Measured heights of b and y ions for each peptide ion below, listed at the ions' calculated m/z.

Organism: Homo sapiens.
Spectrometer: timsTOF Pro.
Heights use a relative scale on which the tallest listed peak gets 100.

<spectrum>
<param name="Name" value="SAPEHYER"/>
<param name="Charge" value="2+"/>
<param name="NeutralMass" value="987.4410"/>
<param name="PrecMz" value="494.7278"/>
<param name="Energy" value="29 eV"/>
<mz>467.225 901.416 604.284 830.379 733.326</mz>
<abundance>100 38 38 36 34</abundance>
<annotation>"y3" "y7" "y4" "y6" "y5"</annotation>
</spectrum>

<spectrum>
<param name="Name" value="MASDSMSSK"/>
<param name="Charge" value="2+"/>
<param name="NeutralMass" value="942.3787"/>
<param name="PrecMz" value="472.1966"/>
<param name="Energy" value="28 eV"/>
<mz>290.117 741.308 539.249 812.345 654.276</mz>
<abundance>100 99 47 47 40</abundance>
<annotation>"b3" "y7" "y5" "y8" "y6"</annotation>
</spectrum>

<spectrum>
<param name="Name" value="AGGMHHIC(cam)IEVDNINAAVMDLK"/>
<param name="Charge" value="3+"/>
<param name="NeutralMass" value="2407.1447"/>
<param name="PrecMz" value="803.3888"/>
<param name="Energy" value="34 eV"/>
<mz>774.358 717.816 831.380 603.281 553.747 1074.985 660.795 909.460 676.370 591.246 704.330 1106.487 605.333 1017.471 1112.040 747.407 861.450 977.444</mz>
<abundance>100 95 85 80 73 63 63 61 59 58 54 53 52 49 46 40 36 31</abundance>
<annotation>"b14++" "b13++" "b15++" "b11++" "b10++" "b20++" "b12++" "y16++" "y6" "b6" "b7" "b10" "y5" "b19++" "y19++" "y7" "y8" "b9"</annotation>
</spectrum>

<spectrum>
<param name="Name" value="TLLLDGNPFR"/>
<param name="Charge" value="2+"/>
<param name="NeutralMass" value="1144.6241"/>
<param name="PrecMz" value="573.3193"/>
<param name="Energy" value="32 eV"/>
<mz>931.500 818.416 705.331 419.240 590.305 328.223 1044.584</mz>
<abundance>100 99 84 57 44 35 31</abundance>
<annotation>"y8" "y7" "y6" "y3" "y5" "b3" "y9"</annotation>
</spectrum>

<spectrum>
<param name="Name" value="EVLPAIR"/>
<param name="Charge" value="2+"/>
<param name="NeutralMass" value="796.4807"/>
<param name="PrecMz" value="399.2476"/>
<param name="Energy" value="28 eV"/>
<mz>456.293 569.377 359.240 439.255 668.445</mz>
<abundance>100 83 48 24 20</abundance>
<annotation>"y4" "y5" "y3" "b4" "y6"</annotation>
</spectrum>

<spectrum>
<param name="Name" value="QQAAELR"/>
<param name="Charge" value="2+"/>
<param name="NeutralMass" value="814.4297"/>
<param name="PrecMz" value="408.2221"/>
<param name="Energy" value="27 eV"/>
<mz>488.283 257.124 417.246 559.320 687.378 288.203 641.325</mz>
<abundance>100 90 79 73 62 50 33</abundance>
<annotation>"y4" "b2" "y3" "y5" "y6" "y2" "b6"</annotation>
</spectrum>